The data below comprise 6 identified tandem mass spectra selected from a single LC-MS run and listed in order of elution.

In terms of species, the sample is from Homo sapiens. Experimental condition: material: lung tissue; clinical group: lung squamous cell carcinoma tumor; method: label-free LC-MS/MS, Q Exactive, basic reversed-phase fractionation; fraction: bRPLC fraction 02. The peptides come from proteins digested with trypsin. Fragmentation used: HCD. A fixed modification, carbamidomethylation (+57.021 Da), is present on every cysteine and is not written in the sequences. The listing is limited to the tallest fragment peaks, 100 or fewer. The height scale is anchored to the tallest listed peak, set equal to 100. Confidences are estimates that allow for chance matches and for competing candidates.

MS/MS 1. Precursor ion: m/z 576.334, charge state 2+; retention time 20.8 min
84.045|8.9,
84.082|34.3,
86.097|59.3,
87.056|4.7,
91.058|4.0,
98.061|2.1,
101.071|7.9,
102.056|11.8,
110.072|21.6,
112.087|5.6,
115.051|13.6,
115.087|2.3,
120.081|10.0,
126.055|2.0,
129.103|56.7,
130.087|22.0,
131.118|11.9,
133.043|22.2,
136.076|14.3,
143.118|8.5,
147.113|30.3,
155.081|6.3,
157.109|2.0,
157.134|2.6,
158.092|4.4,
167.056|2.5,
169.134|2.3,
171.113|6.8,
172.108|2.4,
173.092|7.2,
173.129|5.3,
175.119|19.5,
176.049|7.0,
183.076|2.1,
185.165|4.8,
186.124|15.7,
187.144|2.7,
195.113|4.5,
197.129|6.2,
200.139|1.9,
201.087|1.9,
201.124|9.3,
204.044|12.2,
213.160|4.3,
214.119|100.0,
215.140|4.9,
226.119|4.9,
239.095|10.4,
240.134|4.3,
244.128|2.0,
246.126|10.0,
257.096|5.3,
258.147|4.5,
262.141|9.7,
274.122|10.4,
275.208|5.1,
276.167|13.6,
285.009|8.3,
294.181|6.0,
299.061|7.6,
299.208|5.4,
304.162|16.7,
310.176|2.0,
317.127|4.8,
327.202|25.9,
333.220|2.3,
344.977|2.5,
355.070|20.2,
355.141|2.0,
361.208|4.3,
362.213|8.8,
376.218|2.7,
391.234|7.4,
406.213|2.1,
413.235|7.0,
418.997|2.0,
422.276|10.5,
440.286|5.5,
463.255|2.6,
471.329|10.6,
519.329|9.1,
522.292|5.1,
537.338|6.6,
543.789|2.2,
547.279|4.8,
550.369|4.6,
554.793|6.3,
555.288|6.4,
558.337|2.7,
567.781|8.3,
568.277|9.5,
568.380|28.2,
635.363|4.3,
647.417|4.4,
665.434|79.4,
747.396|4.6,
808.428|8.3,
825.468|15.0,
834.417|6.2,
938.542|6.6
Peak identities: 147.11 = y1, 275.21 = y2, 471.33 = y4, 568.38 = y5, 665.43 = y6, 333.22 = y6^2, 825.47 = y7, 413.24 = y7^2, 938.54 = y8, 115.05 = b1, 214.12 = b2, 327.20 = b3, 129.10 = y1-H2O, 130.09 = y1-NH3, 87.06 = a1, 186.12 = a2, 299.21 = a3, 169.13 = internal-PV-CO, 185.17 = internal-VL-CO, 195.11 = internal-PP, 197.13 = internal-PV, 213.16 = internal-VL, 246.13 = internal-LC-CO, 274.12 = internal-LC, 294.18 = internal-PPV, 355.14 = internal-CPP, 391.23 = internal-PPPV, 422.28 = internal-PPVK, 519.33 = internal-PPPVK, 84.08 = immonium K-NH3, 86.10 = immonium L/I, 133.04 = immonium C(cam)
Best candidate: (carb)-AVLCPPPVKK
Estimated probability: 99%
Runners-up: none found
Molecular formula: C52H90N14O13S

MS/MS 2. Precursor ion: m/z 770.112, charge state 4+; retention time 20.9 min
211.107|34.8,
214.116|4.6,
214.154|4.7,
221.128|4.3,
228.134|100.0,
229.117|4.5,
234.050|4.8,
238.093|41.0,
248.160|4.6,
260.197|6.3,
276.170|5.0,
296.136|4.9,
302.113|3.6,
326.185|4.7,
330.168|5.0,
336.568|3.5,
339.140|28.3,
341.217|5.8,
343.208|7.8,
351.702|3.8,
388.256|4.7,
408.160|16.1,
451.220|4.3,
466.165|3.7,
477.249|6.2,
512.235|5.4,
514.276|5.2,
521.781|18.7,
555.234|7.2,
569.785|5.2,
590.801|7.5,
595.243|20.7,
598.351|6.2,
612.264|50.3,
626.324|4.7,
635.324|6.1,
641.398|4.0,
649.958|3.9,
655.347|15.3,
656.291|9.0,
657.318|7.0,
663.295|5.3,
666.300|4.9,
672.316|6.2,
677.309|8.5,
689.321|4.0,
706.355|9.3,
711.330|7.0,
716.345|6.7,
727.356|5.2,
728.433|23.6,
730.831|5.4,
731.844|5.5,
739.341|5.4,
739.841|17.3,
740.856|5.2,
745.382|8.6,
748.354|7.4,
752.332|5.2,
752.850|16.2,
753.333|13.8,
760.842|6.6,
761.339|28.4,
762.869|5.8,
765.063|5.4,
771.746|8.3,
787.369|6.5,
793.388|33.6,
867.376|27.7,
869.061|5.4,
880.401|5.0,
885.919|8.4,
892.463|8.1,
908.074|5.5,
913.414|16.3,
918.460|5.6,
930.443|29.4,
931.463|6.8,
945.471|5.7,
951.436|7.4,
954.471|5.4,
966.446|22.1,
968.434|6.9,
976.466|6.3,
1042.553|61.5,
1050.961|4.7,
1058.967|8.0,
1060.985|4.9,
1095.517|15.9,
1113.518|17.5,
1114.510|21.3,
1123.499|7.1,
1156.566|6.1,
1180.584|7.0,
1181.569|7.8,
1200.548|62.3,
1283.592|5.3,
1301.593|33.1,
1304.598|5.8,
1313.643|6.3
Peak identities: 260.20 = y2, 388.26 = y3, 635.32 = y5, 706.36 = y6, 793.39 = y7, 930.44 = y8, 1180.58 = y10, 590.80 = y10^2, 787.37 = y13^2, 880.40 = y15^2, 1058.97 = y18^2, 1123.50 = y19^2, 228.13 = b2, 341.22 = b3, 752.85 = b13^2, 689.32 = y6-NH3, 913.41 = y8-NH3, 211.11 = b2-NH3, 1301.59 = b11-NH3, 296.14 = internal-HSA, 330.17 = internal-IDT
Best candidate: VQIDTFKENENGEYTEHLHSASCQIK
Estimated probability: 85%
Runners-up: none of these, probability 15%
Molecular formula: C131H201N37O47S

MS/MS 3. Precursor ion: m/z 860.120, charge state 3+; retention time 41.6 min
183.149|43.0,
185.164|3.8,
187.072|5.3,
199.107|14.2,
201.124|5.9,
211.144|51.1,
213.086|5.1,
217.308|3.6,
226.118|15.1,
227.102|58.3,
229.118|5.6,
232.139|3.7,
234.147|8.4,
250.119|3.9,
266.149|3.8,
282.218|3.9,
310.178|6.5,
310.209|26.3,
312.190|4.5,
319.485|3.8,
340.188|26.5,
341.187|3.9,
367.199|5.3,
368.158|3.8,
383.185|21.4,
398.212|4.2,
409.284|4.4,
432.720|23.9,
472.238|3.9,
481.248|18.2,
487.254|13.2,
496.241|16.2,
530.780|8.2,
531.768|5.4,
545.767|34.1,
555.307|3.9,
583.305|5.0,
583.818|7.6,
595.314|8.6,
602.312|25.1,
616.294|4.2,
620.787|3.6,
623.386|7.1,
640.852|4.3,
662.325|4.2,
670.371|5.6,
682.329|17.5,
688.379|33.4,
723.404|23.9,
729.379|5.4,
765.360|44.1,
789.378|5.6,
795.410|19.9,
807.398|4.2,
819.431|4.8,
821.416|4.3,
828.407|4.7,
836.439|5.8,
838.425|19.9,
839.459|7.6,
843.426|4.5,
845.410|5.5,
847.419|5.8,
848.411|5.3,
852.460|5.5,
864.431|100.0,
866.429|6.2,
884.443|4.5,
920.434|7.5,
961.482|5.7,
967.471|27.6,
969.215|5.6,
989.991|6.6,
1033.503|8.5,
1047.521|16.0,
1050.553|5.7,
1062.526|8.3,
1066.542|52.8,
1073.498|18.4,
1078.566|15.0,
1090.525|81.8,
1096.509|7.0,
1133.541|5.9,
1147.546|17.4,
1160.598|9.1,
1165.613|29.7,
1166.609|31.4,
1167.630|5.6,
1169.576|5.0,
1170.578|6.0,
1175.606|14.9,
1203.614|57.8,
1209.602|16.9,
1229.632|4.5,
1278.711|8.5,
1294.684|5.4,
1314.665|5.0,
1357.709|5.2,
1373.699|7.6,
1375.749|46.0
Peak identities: 310.18 = y2, 367.20 = y3, 496.24 = y4, 595.31 = y5, 723.40 = y6, 838.43 = y7, 967.47 = y8, 1066.54 = y9, 1165.61 = y10, 583.31 = y10^2, 1278.71 = y11, 1375.75 = y12, 688.38 = y12^2, 765.36 = b6, 383.19 = b6^2, 864.43 = b7, 432.72 = b7^2, 961.48 = b8, 481.25 = b8^2, 1090.53 = b9, 545.77 = b9^2, 1203.61 = b10, 602.31 = b10^2, 821.42 = y7-NH3, 847.42 = b7-NH3, 472.24 = b8-H2O^2, 1073.50 = b9-NH3, 836.44 = a7, 1062.53 = a9, 183.15 = internal-LP-CO, 187.07 = internal-EG, 199.11 = internal-PE-CO, 201.12 = internal-EV-CO, 211.14 = internal-LP, 227.10 = internal-PE, 229.12 = internal-EV, 340.19 = internal-PEL, 409.28 = internal-PLVV, 1166.61 = y10 M+1
Best candidate: (carb)-GHRIEEVPELPLVVEDKVEGYK
Estimated probability: 99%
Runners-up: none found
Molecular formula: C115H184N30O37 | Protein match: Large ribosomal subunit protein uL4 (RPL4, P36578)

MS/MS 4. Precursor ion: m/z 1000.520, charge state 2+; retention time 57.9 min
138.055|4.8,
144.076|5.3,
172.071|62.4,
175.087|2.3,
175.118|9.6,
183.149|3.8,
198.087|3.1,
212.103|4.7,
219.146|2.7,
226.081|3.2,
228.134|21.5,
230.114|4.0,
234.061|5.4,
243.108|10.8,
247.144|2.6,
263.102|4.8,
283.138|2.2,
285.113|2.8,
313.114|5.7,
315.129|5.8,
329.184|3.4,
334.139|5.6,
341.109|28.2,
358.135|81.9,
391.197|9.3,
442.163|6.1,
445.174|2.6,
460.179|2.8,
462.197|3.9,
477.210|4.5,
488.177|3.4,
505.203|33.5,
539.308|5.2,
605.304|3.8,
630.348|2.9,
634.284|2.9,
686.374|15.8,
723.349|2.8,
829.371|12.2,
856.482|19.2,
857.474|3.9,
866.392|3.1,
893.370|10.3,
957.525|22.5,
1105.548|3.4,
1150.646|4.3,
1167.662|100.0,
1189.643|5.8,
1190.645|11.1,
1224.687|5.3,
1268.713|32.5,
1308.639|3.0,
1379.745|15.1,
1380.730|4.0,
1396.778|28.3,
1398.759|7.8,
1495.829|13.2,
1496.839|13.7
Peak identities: 175.12 = y1, 539.31 = y5, 686.37 = y6, 856.48 = y8, 957.53 = y9, 1167.66 = y11, 1268.71 = y12, 1396.78 = y13, 1495.83 = y14, 172.07 = b1, 243.11 = b2, 358.14 = b3, 505.20 = b4, 1150.65 = y11-NH3, 1379.75 = y13-NH3, 226.08 = b2-NH3, 341.11 = b3-NH3, 488.18 = b4-NH3, 144.08 = a1, 477.21 = a4, 212.10 = internal-QT-H2O, 228.13 = internal-VQ, 230.11 = internal-QT, 247.14 = internal-FV, 263.10 = internal-DF, 329.18 = internal-VQT, 334.14 = internal-ADF, 1496.84 = y14 M+1
Best candidate: (carb)-QADFVQTPITGIFGGHIR
Estimated probability: 99%
Runners-up: none found
Molecular formula: C90H138N26O26 | Protein match: Ubiquitin carboxyl-terminal hydrolase 10 (USP10, Q14694)

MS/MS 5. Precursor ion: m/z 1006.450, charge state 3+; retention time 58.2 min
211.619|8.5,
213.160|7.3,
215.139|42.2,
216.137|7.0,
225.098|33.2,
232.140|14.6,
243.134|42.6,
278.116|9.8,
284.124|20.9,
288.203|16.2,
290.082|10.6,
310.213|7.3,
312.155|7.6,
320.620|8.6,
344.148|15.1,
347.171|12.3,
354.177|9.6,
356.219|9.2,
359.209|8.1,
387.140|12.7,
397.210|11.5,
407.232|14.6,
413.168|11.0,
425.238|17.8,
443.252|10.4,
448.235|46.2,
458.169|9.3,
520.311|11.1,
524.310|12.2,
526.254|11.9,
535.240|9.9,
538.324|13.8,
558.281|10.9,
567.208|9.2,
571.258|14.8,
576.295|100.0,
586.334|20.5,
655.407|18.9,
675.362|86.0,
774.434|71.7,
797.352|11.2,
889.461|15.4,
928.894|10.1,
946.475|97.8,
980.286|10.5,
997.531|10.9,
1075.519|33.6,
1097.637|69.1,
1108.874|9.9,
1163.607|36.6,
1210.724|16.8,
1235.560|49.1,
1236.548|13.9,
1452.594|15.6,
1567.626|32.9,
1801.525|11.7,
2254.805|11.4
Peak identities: 288.20 = y2, 448.24 = y3, 576.30 = y4, 675.36 = y5, 774.43 = y6, 889.46 = y7, 946.48 = y8, 1075.52 = y9, 1235.56 = y10, 1452.59 = y12, 1567.63 = y13, 243.13 = b2, 356.22 = b3, 443.25 = b4, 655.41 = b6, 558.28 = y4-H2O, 425.24 = b4-H2O, 538.32 = b5-H2O, 215.14 = a2, 213.16 = internal-LV, 278.12 = internal-NY, 290.08 = internal-CE, 344.15 = internal-VED
Best candidate: ELISLVEDVSSNYDGCCEGDVVQCIR as its M+1 isotope
Estimated probability: 90%
Runners-up: none found
Molecular formula: C123H198N34O48S3 | Protein match: Afamin (AFM, P43652)

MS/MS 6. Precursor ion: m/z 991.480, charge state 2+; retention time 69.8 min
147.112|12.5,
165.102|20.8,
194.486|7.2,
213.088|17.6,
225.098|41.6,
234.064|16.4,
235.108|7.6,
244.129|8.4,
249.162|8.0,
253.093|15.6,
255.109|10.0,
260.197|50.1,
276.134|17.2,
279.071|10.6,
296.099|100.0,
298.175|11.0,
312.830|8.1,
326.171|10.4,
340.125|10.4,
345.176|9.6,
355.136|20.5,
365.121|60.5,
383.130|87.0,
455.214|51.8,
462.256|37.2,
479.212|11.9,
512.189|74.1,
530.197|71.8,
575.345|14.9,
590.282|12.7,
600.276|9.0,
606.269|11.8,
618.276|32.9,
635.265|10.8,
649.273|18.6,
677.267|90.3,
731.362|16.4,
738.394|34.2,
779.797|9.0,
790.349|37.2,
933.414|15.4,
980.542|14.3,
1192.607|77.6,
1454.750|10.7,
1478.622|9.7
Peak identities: 147.11 = y1, 260.20 = y2, 462.26 = y4, 575.35 = y5, 738.39 = y6, 980.54 = y8, 1192.61 = y10, 296.10 = b2, 383.13 = b3, 530.20 = b4, 677.27 = b5, 790.35 = b6, 365.12 = b3-H2O, 512.19 = b4-H2O, 355.14 = a3, 649.27 = a5, 213.09 = internal-PD, 225.10 = internal-HS, 235.11 = internal-SF, 326.17 = internal-IPD, 455.21 = internal-PDIE, 479.21 = internal-YLSD, 618.28 = internal-PDIEY, 731.36 = internal-PDIEYL
Best candidate: (carb)-DHSFFIPDIEYLSDIK
Estimated probability: 99%
Runners-up: none found
Molecular formula: C92H132N20O29 | Protein match: Cytoplasmic 60S subunit biogenesis factor ZNF622 (ZNF622, Q969S3)